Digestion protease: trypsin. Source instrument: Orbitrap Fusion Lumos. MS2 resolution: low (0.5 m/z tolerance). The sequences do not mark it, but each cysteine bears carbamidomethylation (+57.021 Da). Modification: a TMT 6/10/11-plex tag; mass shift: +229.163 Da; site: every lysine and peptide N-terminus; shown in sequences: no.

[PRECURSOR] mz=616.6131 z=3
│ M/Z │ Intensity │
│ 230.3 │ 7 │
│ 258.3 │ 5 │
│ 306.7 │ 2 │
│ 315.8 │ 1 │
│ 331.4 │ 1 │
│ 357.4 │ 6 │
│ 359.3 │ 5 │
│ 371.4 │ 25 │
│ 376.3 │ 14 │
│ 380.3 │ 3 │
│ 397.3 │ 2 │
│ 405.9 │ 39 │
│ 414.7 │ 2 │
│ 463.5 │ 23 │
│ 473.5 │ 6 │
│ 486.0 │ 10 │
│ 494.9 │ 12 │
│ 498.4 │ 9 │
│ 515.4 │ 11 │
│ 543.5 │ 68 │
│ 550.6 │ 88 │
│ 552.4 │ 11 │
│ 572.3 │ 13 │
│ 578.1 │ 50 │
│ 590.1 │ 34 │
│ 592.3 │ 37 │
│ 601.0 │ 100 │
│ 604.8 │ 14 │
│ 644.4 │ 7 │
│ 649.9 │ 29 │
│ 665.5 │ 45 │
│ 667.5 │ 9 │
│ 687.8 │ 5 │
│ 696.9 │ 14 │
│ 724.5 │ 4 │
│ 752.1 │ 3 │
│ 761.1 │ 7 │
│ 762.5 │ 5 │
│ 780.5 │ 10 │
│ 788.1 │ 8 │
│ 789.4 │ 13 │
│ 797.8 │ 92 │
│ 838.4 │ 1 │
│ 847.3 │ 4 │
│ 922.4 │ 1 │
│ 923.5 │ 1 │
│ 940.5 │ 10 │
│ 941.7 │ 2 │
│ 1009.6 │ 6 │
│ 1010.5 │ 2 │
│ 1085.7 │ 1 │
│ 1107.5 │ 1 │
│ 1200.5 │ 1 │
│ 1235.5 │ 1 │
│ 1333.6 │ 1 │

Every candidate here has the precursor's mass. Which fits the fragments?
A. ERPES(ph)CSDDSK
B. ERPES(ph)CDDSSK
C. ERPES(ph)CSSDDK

The answer is B, ERPES(ph)CDDSSK.

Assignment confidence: high
Identified fragments: b8-H3PO4++ = 601.0 | y3 = 550.6 | b7-H3PO4++ = 543.5 | y4 = 665.5 | b5-H3PO4++ = 405.9 | b7++ = 592.3 | b8++ = 649.9 | b4++ = 371.4 | y2 = 463.5 | y1 = 376.3 | b2 = 515.4 | y6 = 940.5 | b6-H3PO4++ = 486.0 | y5 = 780.5 | y9++ = 667.5 | b2-NH3 = 498.4 | b9-H3PO4++ = 644.4 | y7-H3PO4 = 1009.6 | y5-H2O = 762.5 | b1 = 359.3 | b10-H3PO4++ = 687.8 | b2++ = 258.3 | b4-NH3 = 724.5 | b3++ = 306.7 | y7-H3PO4 isotope = 1010.5 | b8-H3PO4 = 1200.5 | b7-H3PO4 = 1085.7 | y9-H3PO4 = 1235.5 | y7 = 1107.5 | y9 = 1333.6